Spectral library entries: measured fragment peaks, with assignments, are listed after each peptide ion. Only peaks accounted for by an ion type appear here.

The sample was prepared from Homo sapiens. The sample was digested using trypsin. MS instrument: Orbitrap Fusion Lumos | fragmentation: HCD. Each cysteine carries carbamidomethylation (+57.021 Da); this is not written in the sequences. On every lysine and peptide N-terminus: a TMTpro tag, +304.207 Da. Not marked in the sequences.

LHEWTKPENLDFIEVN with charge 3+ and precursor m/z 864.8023
120.0809|9 = Imm-F
232.1292|10 = y2+
305.2146|10 = whole tag
341.1456|6 = internal-PEN
342.7038|9 = b3++
418.2989|24 = b1+
435.7437|7 = b4++
555.3574|8 = b2+
569.2567|21 = internal-PENLD
684.4008|16 = b3+
693.4150|10 = b6-H2O++
702.4189|100 = b6++
872.4875|8 = b9++
986.5427|50 = b11++
1060.0775|21 = b12++
1181.1399|6 = b14++
Match confidence: near certain, 99%

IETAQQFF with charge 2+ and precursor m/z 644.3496
120.0809|98 = Imm-F
166.0862|22 = y1+
200.1028|14 = internal-AQ
257.1244|12 = internal-QQ
305.2143|7 = whole tag
313.1546|29 = y2+
390.3035|9 = a1+
418.2988|35 = b1+
423.2025|9 = y3-H2O+
547.3411|53 = b2+
630.3782|45 = b3-H2O+
648.3886|94 = b3+
691.4306|14 = a4+
701.4150|18 = b4-H2O+
719.4254|100 = b4+
819.4886|15 = a5+
847.4835|78 = b5+
947.5471|7 = a6+
975.5416|31 = b6+
Match confidence: near certain, 99%

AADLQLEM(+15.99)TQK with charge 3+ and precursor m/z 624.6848
242.1498|20 = internal-LQ
305.2143|19 = whole tag
376.2519|16 = b1+
451.3205|90 = y1+
562.3160|100 = b3+
562.3525|17 = y2-NH3+
579.3789|33 = y2+
675.4005|40 = b4+
680.4265|33 = y3+
763.4631|12 = y4-CH4SO+
803.4587|83 = b5+
827.4606|13 = y4+
916.5427|15 = b6+
1045.5854|13 = b7+
Match confidence: near certain, 99%

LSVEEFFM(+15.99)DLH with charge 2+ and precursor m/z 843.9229
110.0713|30 = Imm-H
120.0809|43 = Imm-F
156.0767|100 = y1+
269.1606|31 = y2+
384.1866|12 = y3+
410.1384|21 = internal-FM(+15.99)D
418.2986|20 = b1+
467.2265|9 = y4-CH4SO+
505.3333|10 = b2+
604.3986|14 = b3+
733.4413|26 = b4+
811.9220|20 = precursor-CH4SO++
862.4840|93 = b5+
981.5545|11 = a6+
1009.5524|65 = b6+
1128.6216|10 = a7+
1156.6185|18 = b7+
1239.6556|11 = b8-CH4SO+
1354.6857|42 = b9-CH4SO+
1418.6880|13 = b9+
1467.7653|11 = b10-CH4SO+
Match confidence: near certain, 99%

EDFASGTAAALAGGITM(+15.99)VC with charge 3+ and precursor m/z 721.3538
179.0484|66 = y1+
278.1167|40 = y2+
526.1993|20 = y4+
549.2838|27 = b2+
696.3519|55 = b3+
767.3883|100 = b4+
854.4202|26 = b5+
911.4406|30 = b6+
994.4775|38 = b7-H2O+
1154.5614|18 = b9+
1225.5992|30 = b10+
Match confidence: near certain, 99%

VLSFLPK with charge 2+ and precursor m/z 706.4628
120.0808|28 = Imm-F
305.2146|21 = whole tag
404.2831|32 = b1+
451.3194|13 = y1+
517.3679|17 = b2+
548.3737|100 = y2+
604.4001|12 = b3+
751.4661|25 = b4+
808.5261|9 = y4+
864.5516|63 = b5+
1008.6425|16 = y6+
Match confidence: near certain, 99%